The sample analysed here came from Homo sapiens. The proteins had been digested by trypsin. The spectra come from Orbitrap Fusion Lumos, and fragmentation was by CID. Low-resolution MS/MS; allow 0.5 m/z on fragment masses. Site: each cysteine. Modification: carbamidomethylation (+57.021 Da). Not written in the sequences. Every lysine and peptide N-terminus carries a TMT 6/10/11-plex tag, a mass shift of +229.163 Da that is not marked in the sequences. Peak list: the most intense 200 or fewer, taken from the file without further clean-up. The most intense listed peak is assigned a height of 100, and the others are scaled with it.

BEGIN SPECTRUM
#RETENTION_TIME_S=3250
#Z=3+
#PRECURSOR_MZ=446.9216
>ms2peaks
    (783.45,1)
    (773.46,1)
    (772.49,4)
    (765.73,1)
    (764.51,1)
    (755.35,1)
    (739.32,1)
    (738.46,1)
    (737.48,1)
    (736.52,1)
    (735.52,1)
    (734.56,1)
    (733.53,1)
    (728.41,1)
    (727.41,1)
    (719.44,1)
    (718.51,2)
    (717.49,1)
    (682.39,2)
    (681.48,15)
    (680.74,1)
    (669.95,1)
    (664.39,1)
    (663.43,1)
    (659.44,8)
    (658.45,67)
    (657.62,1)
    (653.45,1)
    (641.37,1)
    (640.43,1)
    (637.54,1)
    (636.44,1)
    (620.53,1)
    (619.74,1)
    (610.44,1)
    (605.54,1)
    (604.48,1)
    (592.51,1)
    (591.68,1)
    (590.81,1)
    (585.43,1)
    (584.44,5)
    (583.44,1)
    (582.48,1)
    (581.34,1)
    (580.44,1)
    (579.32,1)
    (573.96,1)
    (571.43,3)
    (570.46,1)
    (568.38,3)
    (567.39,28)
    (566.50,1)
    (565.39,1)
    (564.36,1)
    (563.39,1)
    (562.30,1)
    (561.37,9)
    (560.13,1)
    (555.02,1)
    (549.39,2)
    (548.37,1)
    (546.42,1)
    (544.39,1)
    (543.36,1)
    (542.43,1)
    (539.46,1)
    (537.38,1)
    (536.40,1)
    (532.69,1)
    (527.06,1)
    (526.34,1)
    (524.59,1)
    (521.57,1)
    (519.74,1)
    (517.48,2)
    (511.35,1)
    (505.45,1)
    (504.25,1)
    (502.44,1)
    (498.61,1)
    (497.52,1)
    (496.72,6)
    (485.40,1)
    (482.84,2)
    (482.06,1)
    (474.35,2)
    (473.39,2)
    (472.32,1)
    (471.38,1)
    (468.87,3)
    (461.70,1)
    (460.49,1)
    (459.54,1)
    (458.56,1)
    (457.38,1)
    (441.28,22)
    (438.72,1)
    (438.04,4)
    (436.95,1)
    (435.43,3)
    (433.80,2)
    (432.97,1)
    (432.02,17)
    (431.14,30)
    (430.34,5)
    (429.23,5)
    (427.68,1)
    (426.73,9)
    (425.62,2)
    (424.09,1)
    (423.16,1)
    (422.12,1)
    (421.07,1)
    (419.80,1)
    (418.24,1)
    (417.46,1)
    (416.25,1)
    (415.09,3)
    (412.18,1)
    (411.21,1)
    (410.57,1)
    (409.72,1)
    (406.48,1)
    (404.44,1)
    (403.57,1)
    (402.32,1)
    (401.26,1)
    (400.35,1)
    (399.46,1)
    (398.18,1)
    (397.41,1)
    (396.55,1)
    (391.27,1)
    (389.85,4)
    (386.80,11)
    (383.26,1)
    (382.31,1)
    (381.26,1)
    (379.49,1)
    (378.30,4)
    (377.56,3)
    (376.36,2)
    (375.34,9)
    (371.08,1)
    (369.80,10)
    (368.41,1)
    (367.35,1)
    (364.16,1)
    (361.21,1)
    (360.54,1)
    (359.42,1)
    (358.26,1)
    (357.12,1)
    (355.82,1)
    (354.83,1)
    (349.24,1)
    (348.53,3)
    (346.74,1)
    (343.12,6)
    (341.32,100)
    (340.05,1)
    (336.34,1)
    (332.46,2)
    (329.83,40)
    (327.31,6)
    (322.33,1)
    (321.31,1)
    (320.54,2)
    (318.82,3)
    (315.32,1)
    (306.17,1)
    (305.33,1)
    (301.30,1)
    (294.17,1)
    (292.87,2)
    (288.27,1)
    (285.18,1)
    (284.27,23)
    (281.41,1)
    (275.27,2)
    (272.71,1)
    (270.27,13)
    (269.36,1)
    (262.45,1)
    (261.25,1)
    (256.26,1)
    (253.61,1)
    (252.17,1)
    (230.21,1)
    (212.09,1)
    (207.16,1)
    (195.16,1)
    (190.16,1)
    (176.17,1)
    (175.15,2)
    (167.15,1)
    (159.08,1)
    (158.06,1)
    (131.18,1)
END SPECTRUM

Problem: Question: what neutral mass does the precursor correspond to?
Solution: Neutral mass: 1337.743 Da; formula: (m/z − 1.00728) × 3.

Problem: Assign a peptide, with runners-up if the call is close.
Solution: ISHNPWSLR
P(correct): 99%

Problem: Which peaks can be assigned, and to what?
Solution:
175.15 → y(1)
270.27 → y(2)-H2O
284.27 → b(3)²⁺
329.83 → y(5)²⁺
341.32 → b(4)²⁺
375.34 → y(3)
376.36 → y(3) iso1
386.80 → y(6)²⁺
389.85 → b(5)²⁺
430.34 → b(2)
441.28 → precursor-H2O³⁺
482.84 → b(6)²⁺
561.37 → y(4)
562.30 → y(4) iso1
567.39 → b(3)
568.38 → b(3) iso1
658.45 → y(5)
659.44 → y(5) iso1
681.48 → b(4)
682.39 → b(4) iso1
772.49 → y(6)
773.46 → y(6) iso1

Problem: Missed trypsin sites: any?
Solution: Missed sites: 0.